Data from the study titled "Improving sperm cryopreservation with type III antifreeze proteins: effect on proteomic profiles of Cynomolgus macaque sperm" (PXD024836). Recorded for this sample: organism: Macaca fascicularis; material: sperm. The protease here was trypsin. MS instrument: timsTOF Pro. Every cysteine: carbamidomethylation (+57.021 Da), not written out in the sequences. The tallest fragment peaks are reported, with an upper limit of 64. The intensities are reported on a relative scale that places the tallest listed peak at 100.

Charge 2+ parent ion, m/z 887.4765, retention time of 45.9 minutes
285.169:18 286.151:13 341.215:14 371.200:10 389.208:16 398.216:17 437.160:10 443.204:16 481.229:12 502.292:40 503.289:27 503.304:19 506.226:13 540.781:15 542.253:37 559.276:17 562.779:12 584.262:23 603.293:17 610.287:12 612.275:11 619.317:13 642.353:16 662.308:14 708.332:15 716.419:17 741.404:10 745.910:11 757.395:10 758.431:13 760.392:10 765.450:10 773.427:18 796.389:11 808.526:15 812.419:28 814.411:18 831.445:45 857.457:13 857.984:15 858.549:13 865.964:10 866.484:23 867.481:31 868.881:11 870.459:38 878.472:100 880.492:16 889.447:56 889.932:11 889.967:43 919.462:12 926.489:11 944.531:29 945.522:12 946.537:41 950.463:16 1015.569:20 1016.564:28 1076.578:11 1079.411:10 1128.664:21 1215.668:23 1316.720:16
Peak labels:
mz,ion
389.21,y3
502.29,y4
716.42,y6
831.45,y7
944.53,y8
1015.57,y9
1128.66,y10
1215.67,y11
1316.72,y12
559.28,b5
814.41,b15²⁺
371.20,y3-H2O
542.25,b5-NH3
812.42,b8-H2O
926.49,b9-NH3
741.40,b14-H2O²⁺
878.47,precursor-H2O²⁺
341.22,int(IIN)
Hits:
1) QTGK[+43.0058]TSIAIDTIINQK	0.65
2) [+43.0058]-QTGKTSIAIDTIINQK	0.15
Observed mass: 1772.938 Da